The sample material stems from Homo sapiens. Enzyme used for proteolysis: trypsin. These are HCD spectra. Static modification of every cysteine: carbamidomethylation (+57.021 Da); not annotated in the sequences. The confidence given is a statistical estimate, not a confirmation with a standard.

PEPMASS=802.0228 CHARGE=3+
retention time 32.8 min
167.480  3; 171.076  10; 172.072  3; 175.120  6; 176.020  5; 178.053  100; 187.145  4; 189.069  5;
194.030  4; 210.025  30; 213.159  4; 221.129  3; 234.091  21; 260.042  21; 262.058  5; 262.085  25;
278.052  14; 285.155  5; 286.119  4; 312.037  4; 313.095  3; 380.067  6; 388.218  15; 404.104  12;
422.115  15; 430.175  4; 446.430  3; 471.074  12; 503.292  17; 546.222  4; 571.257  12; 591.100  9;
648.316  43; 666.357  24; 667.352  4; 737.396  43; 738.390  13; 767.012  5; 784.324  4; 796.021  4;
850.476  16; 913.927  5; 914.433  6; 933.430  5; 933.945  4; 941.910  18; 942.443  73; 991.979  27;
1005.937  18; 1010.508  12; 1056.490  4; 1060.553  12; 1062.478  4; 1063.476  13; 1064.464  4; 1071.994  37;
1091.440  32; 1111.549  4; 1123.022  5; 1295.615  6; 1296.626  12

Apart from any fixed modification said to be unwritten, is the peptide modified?
Yes, it has oxidation on W11.

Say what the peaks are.
| m/z | ion |
|---|---|
| 175.120 | y1 +R |
| 503.292 | y4 +SQL |
| 666.357 | y5 +Y |
| 737.396 | y6 +A |
| 850.476 | y7 +I |
| 1010.508 | y8 +C |
| 1111.549 | y9 +T |
| 913.927 | y15²⁺ |
| 942.443 | y16²⁺ +G |
| 991.979 | y17²⁺ +V |
| 1071.994 | y18²⁺ +C |
| 262.085 | b2 +CT |
| 422.115 | b3 +C |
| 1091.440 | b10 |
| 546.222 | b10²⁺ |
| 1295.615 | y10-H2O |
| 648.316 | y10-H2O²⁺ |
| 933.430 | y16-H2O²⁺ |
| 1063.476 | y18-NH3²⁺ |
| 404.104 | b3-H2O |
| 234.091 | a2 |
| 796.021 | p-H2O³⁺ |
| 172.072 | int(GN) |
| 914.433 | y15²⁺+i |

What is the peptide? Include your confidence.
#1 CTCVGNGRGEW[Oxidation]TCIAYSQLR, probability 90%

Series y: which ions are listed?
y1, y4, y5, y6, y7, y8, y9, y15, y16, y17 and y18.

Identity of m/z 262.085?
The m/z 262.085 peak is b2, meaning the first 2 residues (CT), charge 1+.

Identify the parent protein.
Fibronectin (FN1, P02751), residues 496 to 515.

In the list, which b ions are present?
b2, b3 and b10.